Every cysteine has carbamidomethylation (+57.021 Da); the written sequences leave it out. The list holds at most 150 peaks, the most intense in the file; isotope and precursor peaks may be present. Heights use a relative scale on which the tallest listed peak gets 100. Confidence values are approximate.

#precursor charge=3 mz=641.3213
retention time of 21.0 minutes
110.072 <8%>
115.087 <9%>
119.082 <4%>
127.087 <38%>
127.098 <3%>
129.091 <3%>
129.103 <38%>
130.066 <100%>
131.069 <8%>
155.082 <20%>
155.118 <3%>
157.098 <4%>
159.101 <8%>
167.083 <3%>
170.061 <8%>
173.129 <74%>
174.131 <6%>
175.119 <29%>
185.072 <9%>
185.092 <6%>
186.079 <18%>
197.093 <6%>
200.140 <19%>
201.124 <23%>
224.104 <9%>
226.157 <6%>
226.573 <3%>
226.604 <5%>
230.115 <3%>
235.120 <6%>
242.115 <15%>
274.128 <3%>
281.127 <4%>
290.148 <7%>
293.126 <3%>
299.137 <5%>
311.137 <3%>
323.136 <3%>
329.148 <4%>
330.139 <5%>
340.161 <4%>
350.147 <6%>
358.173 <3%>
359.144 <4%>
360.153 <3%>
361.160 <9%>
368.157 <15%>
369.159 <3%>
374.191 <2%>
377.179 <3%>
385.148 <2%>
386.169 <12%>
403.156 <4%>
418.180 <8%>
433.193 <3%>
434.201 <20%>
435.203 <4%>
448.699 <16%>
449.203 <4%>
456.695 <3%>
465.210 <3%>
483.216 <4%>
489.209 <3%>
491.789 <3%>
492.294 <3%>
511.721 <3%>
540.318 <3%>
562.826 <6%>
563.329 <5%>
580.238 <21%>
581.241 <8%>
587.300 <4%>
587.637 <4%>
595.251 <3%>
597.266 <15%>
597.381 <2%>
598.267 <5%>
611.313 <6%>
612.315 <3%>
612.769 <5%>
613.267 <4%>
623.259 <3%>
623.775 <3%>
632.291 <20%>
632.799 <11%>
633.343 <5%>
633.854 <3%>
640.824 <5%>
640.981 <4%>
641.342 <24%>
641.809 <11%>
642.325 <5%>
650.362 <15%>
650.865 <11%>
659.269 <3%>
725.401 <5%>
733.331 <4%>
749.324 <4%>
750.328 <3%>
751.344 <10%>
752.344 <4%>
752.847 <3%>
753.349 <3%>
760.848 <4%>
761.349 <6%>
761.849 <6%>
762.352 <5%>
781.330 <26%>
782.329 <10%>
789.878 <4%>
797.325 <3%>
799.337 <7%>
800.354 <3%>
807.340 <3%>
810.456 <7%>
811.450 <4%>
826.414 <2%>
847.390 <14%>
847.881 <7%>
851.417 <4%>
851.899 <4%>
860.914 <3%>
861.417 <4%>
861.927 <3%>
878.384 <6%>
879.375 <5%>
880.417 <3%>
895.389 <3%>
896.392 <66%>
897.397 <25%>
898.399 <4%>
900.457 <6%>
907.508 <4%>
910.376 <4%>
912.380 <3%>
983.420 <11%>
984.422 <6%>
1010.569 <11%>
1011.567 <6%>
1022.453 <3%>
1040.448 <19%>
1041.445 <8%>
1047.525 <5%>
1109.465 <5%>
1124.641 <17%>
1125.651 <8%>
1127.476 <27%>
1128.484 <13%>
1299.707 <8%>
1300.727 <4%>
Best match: TVAKPKGPSGSPW[Dioxidation]YGSDR
Match confidence: 40%
Measured neutral mass: 1920.942 Da
Ion assignments: 173.13 (a2), 174.13 (a2 isotope), 175.12 (y1), 201.12 (b2), 224.10 (int. GPS-H2O), 242.12 (int. GPS), 290.15 (y2), 299.14 (y5++), 329.15 (int. PSGS), 360.15 (y3-NH3), 377.18 (y3), 434.20 (y4), 435.20 (y4 isotope), 456.70 (y7++), 580.24 (y5-NH3), 581.24 (y5-NH3 isotope), 597.27 (y5), 598.27 (y5 isotope), 761.85 (y14++), 762.35 (y14++ isotope), 797.33 (y6-H2O), 861.42 (y16++), 912.38 (y7), 1010.57 (b11), 1011.57 (b11 isotope)

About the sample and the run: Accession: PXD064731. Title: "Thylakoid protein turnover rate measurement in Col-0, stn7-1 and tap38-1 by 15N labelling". This sample is of Arabidopsis thaliana origin. Experimental condition: strain: Col-0; genotype: wild type; treatment: 15N metabolic labelling. Proteolysis: trypsin. Precursors were fragmented using HCD; instrument: Orbitrap Exploris 240.